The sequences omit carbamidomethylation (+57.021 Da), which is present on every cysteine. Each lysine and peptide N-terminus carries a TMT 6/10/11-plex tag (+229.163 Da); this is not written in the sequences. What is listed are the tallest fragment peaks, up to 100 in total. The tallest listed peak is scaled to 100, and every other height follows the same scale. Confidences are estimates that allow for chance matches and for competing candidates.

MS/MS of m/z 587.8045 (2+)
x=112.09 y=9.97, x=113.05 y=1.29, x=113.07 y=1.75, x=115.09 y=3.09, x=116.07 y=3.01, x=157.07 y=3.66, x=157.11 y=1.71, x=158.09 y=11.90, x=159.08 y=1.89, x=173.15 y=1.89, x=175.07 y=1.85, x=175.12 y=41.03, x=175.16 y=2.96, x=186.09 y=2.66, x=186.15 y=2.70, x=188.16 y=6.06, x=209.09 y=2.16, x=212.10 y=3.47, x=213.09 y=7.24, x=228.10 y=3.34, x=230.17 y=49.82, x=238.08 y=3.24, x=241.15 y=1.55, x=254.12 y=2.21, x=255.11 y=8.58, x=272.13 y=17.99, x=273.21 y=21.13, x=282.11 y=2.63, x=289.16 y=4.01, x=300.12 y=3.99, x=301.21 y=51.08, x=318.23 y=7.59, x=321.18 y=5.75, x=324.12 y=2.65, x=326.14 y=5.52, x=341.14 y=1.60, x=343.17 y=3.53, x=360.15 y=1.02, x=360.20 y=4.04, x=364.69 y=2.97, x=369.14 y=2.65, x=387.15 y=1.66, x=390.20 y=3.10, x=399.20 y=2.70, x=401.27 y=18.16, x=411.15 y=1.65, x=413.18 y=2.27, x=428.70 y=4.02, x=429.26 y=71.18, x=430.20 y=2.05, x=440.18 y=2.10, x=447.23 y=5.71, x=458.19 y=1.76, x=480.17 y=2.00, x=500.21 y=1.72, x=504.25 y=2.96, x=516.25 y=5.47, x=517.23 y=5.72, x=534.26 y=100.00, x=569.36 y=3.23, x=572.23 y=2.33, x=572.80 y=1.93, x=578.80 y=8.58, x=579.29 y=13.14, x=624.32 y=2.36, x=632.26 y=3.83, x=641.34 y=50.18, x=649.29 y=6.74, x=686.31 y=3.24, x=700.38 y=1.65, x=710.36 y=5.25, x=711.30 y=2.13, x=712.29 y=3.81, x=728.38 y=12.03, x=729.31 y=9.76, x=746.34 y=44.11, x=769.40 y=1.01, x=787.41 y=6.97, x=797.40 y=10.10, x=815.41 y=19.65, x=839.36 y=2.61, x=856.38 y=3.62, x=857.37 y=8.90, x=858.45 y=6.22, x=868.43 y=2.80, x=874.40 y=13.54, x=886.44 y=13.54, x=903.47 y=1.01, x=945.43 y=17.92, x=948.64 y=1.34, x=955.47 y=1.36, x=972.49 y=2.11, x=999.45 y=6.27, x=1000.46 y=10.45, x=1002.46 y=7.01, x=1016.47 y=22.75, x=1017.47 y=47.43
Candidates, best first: {"AQPDSSANR": "confident"}
Elemental formula: C44[13C]4H80N15[15N]O18
Precursor error: +0.3 ppm
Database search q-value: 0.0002
Neutral mass: 1173.594 Da
Order not shown by the fragments: none
Fragment annotation: 112.09 (imm R-NH3), 157.11 (y1-H2O+), 158.09 (y1-NH3+), 159.08 (int SA), 175.07 (int SS), 175.12 (y1+), 186.09 (int AN), 213.09 (int PD), 230.17 (tag ion), 272.13 (y2-NH3+), 273.21 (a1+), 282.11 (int PDS-H2O), 289.16 (y2+), 300.12 (int PDS), 301.21 (b1+), 341.14 (int QPD), 343.17 (y3-NH3+), 360.15 (int SSAN), 360.20 (y3+), 387.15 (int PDSS), 401.27 (a2+), 428.70 (y8-H2O++), 429.26 (b2+), 430.20 (y4-NH3+), 447.23 (y4+), 458.19 (int PDSSA), 516.25 (y5-H2O+), 517.23 (y5-NH3+), 534.26 (y5+), 572.23 (int PDSSAN), 578.80 (precursor-H2O++), 579.29 (precursor-NH3++), 624.32 (b4-NH3+), 632.26 (y6-NH3+), 641.34 (b4+), 649.29 (y6+), 700.38 (a5+), 710.36 (b5-H2O+), 728.38 (b5+), 729.31 (y7-NH3+), 746.34 (y7+), 787.41 (a6+), 797.40 (b6-H2O+), 815.41 (b6+), 856.38 (y8-H2O+), 857.37 (y8-NH3+), 858.45 (a7+), 868.43 (b7-H2O+), 874.40 (y8+), 886.44 (b7+)

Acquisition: Material from Chlamydomonas reinhardtii was analysed. Recorded for this sample: method: TMT 6-plex, Q Exactive Plus. For digestion, trypsin was used. The experiment used HCD for fragmentation.